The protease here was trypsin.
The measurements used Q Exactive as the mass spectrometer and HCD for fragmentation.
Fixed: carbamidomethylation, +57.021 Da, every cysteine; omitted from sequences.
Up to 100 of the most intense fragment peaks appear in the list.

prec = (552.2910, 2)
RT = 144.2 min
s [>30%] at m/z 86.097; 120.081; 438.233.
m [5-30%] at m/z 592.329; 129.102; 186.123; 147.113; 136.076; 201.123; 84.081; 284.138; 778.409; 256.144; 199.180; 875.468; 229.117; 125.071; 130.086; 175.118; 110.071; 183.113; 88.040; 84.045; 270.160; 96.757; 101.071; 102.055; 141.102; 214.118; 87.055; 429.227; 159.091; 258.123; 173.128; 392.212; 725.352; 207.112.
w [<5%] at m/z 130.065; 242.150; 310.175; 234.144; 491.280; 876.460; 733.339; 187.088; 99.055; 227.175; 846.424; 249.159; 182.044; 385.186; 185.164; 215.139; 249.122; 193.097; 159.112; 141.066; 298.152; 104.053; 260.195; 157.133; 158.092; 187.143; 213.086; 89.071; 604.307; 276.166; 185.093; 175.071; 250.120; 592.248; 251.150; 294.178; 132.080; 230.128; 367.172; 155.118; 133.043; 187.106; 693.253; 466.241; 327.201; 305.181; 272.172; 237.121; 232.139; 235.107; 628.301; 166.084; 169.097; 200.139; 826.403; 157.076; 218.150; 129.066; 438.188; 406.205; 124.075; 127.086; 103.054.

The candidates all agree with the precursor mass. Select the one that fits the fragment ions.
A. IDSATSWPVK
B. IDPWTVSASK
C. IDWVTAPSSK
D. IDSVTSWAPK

B, namely IDPWTVSASK.

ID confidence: very strong
Annotation: 84.081: immonium K-NH3; 86.097: immonium L/I; 88.040: immonium D; 129.102: y_1-H2O; 130.086: y_1-NH3; 147.113: y_1; 159.091: immonium W; 159.112: VS-CO internal; 169.097: VS-H2O internal; 185.093: DP-CO internal; 187.106: VS internal; 201.123: a_2; 213.086: DP internal; 229.117: b_2; 234.144: y_2; 256.144: PW-CO internal; 284.138: PW internal; 305.181: y_3; 367.172: PWT-H2O internal; 385.186: PWT internal; 392.212: y_4; 429.227: y_8-H2O 2+; 438.233: y_8 2+; 491.280: y_5; 592.329: y_6; 778.409: y_7; 875.468: y_8